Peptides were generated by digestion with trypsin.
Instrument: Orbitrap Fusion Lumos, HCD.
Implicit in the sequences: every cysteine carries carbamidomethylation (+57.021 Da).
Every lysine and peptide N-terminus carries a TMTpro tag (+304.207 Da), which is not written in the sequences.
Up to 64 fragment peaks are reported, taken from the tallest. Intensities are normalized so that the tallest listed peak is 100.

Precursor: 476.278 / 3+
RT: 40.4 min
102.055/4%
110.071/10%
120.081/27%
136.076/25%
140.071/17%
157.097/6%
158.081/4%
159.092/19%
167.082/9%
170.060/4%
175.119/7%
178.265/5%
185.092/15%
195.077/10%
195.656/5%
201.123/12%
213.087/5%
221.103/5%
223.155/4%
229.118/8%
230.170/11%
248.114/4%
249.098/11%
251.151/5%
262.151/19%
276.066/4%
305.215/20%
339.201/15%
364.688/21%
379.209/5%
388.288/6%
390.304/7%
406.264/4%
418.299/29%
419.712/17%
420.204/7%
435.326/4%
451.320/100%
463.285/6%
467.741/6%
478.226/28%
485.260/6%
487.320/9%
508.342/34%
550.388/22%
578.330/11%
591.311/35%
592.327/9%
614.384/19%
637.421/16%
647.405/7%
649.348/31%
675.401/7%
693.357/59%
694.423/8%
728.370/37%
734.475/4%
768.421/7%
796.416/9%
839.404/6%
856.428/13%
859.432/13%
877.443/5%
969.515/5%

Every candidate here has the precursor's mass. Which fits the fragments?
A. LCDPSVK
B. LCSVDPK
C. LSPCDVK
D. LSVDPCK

Pick A, LCDPSVK. Looking at matched b and y ions, we get 8 for A, 3 for B, 4 for C and 2 for D.

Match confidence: 95%
Fragment matches:
| m/z | ion |
|---|---|
| 305.215 | tag ion |
| 390.304 | a1 |
| 418.299 | b1 |
| 451.320 | y1 |
| 550.388 | y2 |
| 578.330 | b2 |
| 637.421 | y3 |
| 693.357 | b3 |
| 734.475 | y4 |
| 859.432 | b5-18 |
| 877.443 | b5 |